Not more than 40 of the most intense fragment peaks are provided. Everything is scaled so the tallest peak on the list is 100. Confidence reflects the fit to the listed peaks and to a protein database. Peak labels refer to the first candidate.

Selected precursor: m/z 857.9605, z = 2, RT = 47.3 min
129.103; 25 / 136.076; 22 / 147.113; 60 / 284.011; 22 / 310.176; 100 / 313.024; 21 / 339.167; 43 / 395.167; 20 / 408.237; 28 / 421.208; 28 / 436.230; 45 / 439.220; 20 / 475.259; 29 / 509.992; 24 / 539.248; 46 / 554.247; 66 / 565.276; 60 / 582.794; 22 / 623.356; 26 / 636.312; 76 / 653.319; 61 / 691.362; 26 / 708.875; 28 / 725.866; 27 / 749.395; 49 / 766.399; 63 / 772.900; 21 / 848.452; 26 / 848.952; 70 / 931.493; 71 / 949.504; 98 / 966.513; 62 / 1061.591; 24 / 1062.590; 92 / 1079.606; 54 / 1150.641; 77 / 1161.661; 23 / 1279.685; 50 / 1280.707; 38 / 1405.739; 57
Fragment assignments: 147.11 [y1 +K]; 310.18 [y2 +Y]; 439.22 [y3 +E]; 554.25 [y4 +D]; 653.32 [y5 +V]; 766.40 [y6 +I]; 966.51 [y8 +SI]; 1079.61 [y9 +L]; 1150.64 [y10 +A]; 1279.69 [y11 +E]; 708.88 [y12 2+ +H]; 772.90 [y14 2+ +AG]; 436.23 [b4]; 565.28 [b5 +E]; 636.31 [b6 +A]; 749.40 [b7 +L]; 949.50 [b9 +SI]; 475.26 [b9 2+]; 1062.59 [b10 +I]; 1161.66 [b11 +V]; 1405.74 [b13 +DE]; 129.10 [y1-H2O]; 421.21 [y3-H2O]; 1061.59 [y9-H2O]; 931.49 [b9-H2O]; 408.24 [a4]; 848.95 [precursor-H2O 2+]; 395.17 [int. AGHE]; 136.08 [imm. Y]
Assignment: [+42.0106]-KAGHEALSIIVDEYK 99%
Theoretical neutral mass: 1713.8938 Da | Error: +7.4 ppm | Share of listed intensity explained: 82% | From protein: Coiled-coil domain-containing protein 91 (CCDC91, Q7Z6B0) | Protein's organism: Homo sapiens | Order not fixed by the main ion series: A2-G3, S8-I9

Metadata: The sample comes from Homo sapiens. The peptides come from proteins digested with trypsin. Fragmentation method: HCD.